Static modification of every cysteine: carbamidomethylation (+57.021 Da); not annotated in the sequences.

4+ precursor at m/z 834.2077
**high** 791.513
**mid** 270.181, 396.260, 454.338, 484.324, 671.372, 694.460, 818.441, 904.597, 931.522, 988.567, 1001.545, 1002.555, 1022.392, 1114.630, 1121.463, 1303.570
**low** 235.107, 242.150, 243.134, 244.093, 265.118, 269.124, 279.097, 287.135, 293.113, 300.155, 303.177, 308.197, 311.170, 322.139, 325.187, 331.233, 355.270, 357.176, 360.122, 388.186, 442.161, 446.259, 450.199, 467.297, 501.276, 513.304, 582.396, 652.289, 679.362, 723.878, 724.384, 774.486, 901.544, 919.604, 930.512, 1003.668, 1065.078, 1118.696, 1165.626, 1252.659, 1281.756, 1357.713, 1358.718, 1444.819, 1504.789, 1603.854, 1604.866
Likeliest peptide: KLIVGAM(ox)GGSAIGADFVNTAYYDVLPPIPVIR
Assignment confidence: 0.99
Other candidates: -
PTMs: oxidation on M7 | Chemical formula: C154H245N37O43S | Mass error: +5.2 ppm | Backbone bonds with an ion: 17 of 31 | Neutral mass: 3332.802 Da | Residues whose order the peaks leave open: K1-I3, G5-A6, M7-S10, G13-D15, N18-A20, P27-I28, P29-R32
Peak assignments: {"y4": 484.324, "y6": 694.460, "y7": 791.513, "y7^2": 396.260, "y8": 904.597, "y9": 1003.668, "y10": 1118.696, "y11": 1281.756, "y12": 1444.819, "b3": 355.270, "b4": 454.338, "b6": 582.396, "b10": 930.512, "b11": 1001.545, "b11^2": 501.276, "b12": 1114.630, "b15": 1357.713, "b15^2": 679.362, "b16": 1504.789, "b17": 1603.854, "y4-NH3": 467.297, "y7-NH3": 774.486, "int(AY)": 235.107, "int(AIG)": 242.150, "int(GAD)": 244.093, "int(NTA-H2O)": 269.124, "int(IVG)": 270.181, "int(YD)": 279.097, "int(NTA)": 287.135, "int(LPP)": 308.197, "int(IGAD)": 357.176, "int(YYD)": 442.161, "int(NTAY)": 450.199, "b11+i": 1002.555, "b15+i": 1358.718, "b17+i": 1604.866}

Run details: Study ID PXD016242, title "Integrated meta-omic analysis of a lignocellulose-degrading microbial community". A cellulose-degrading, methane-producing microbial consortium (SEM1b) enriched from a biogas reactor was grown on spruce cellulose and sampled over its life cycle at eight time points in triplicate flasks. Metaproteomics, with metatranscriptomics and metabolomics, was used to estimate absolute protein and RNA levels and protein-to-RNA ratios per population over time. Conditions of this sample: organism: SEM1b microbial consortium (Ruminiclostridium thermocellum, Coprothermobacter proteolyticus, Methanothermobacter thermautotrophicus and others); material: cells from culture; medium: spruce cellulose medium; time: 13 h. Proteins were digested with trypsin. MS instrument: Q Exactive | fragmentation: HCD.